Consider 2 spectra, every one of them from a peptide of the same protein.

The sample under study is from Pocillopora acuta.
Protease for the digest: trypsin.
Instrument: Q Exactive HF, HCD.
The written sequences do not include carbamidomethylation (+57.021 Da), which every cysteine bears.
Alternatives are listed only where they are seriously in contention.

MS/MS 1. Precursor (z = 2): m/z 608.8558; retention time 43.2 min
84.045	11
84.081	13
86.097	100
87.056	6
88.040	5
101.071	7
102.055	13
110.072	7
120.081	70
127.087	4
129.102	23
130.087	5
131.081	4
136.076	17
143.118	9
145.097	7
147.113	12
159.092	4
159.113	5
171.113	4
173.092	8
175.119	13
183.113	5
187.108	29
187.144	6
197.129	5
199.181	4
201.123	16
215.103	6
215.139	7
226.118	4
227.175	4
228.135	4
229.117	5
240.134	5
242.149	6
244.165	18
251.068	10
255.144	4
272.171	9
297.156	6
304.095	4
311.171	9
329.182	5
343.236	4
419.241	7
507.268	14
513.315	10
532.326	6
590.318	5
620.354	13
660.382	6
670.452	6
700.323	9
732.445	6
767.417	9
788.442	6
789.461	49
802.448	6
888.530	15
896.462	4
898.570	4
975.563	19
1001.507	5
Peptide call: AGLSVGSLLFPR
Confidence: almost certain, 99%
Interpreted peaks: 86.097 is imm. L/I, 120.081 is imm. F, 789.461 is y7, 187.108 is internal-SV, 975.563 is y9, 201.123 is internal-LS, 888.530 is y8, 175.119 is y1, 272.171 is y2, 143.118 is internal-GL-CO, 311.171 is b4-H2O, 101.071 is a2, 419.241 is y3, 532.326 is y4, 732.445 is y6, 242.149 is b3, 159.113 is internal-SV-CO, 183.113 is internal-LS-H2O, 329.182 is b4, 255.144 is y2-NH3, 227.175 is internal-LL, 171.113 is internal-GL, 199.181 is internal-LL-CO

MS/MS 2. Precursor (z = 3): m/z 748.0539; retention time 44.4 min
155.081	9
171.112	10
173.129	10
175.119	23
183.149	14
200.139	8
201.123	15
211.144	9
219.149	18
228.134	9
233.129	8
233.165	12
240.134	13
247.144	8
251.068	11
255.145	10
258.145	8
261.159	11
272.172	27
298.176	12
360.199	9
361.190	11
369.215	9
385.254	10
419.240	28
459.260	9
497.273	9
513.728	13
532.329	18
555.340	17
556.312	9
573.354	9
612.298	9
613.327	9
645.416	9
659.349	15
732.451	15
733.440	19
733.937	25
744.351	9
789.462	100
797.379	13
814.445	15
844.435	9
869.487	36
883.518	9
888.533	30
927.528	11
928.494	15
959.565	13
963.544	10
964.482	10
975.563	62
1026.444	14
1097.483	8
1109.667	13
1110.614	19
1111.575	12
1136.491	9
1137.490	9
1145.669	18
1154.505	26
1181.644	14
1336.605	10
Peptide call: SPIAGADGQNDAGLSVGSLLFPR
Confidence: almost certain, 99%
Interpreted peaks: 789.462 is y7, 975.563 is y9, 888.533 is y8, 419.240 is y3, 272.172 is y2, 1154.505 is b13, 175.119 is y1, 1145.669 is y11, 532.329 is y4, 201.123 is internal-LS, 1026.444 is b11, 183.149 is internal-PI-CO, 797.379 is b9, 240.134 is internal-GLS-H2O, 233.165 is internal-LF-CO, 298.176 is b3, 261.159 is internal-LF, 173.129 is internal-LS-CO, 964.482 is y20-NH3^2, 171.112 is internal-GL, 1336.605 is b15-H2O, 255.145 is y2-NH3, 497.273 is b6, 1137.490 is b13-NH3, 369.215 is b4, 612.298 is b7, 211.144 is internal-PI, 645.416 is y5, 1136.491 is b13-H2O, 258.145 is internal-GLS, 1097.483 is b12

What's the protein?
Choloylglycine hydrolase/NAAA C-terminal domain-containing protein (PMEA_00025239, A0AAU9XLN9, Pocillopora meandrina).

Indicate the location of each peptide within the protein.
SPIAGADGQNDAGLSVGSLLFPR (88-110), AGLSVGSLLFPR (99-110).

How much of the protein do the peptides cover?
Coverage by residue: 23 of 370 (6%).